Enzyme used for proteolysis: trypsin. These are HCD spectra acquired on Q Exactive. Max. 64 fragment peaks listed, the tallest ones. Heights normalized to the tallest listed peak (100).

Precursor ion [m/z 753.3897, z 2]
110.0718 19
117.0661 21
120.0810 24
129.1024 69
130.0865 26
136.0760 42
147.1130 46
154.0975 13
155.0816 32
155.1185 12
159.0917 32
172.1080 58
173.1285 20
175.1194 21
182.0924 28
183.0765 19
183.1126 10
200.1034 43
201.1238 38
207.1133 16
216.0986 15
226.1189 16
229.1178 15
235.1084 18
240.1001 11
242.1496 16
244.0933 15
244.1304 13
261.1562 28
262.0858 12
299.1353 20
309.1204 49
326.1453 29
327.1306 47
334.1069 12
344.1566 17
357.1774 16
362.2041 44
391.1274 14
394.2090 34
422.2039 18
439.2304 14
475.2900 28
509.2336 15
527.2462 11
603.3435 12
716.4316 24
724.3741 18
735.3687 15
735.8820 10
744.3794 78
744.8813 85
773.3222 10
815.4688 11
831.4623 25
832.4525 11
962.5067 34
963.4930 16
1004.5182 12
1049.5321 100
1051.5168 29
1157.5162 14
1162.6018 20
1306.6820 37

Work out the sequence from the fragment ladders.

With m/z 753.3897 and charge 2+, the precursor has a neutral mass of 1504.765 Da.

y series, C-terminal residue first, counted from water plus a proton (19.018):
y1 147.1130: +128.0952 = K
y2 261.1562: +114.0432 = N
y3 362.2041: +101.0479 = T
y4 475.2900: +113.0859 = L/I
y5 603.3435: +128.0535 = Q
y6 716.4316: +113.0881 = L/I
y7 831.4623: +115.0307 = D
y8 962.5067: +131.0444 = M
y9 1049.5321: +87.0254 = S
y? 1306.6820: +257.1499 = a gap that could be E + K, or R + T
Gap between the last y ion and the whole peptide (MH+): 199.09 = a gap that could be A + Q

b series from the N-terminal end, starting value H+ (1.007):
b2 200.1034: +199.0961 = a gap that could be A + Q
b4 344.1566: +144.0532 = a gap that could be G + S

Across the two ladders, b 344.1566 to the complement of y 1049.5321: 113.09 = L/I

Reading, N- to C-terminus: [199.0961 Da][144.0532 Da]LSMDLQLTNK (unresolved stretches are given as masses). L stands for leucine or isoleucine, which have the same mass.

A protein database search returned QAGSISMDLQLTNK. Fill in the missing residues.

- QA: calculated 199.096, observed 199.0961
- GS: calculated 144.053, observed 144.0532
The whole peptide comes to 1504.756 Da, against 1504.765 measured.

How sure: confident
Assigned peaks: 147.1130: y1; 261.1562: y2; 362.2041: y3; 475.2900: y4; 603.3435: y5; 716.4316: y6; 831.4623: y7; 962.5067: y8; 1049.5321: y9; 1306.6820: y12; 200.1034: b2; 344.1566: b4; 129.1024: y1-H2O; 130.0865: y1-NH3; 244.1304: y2-NH3; 182.0924: b2-H2O; 183.0765: b2-NH3; 240.1001: b3-NH3; 326.1453: b4-H2O; 327.1306: b4-NH3; 439.2304: b5-H2O; 527.2462: b6-NH3; 773.3222: b8-NH3; 172.1080: a2; 744.3794: p-H2O++; 744.8813: p-NH3++; 173.1285: internal SI-CO; 183.1126: internal SI-H2O; 201.1238: internal SI; 216.0986: internal TN; 229.1178: internal DL; 242.1496: internal LQ; 334.1069: internal SMD; 357.1774: internal DLQ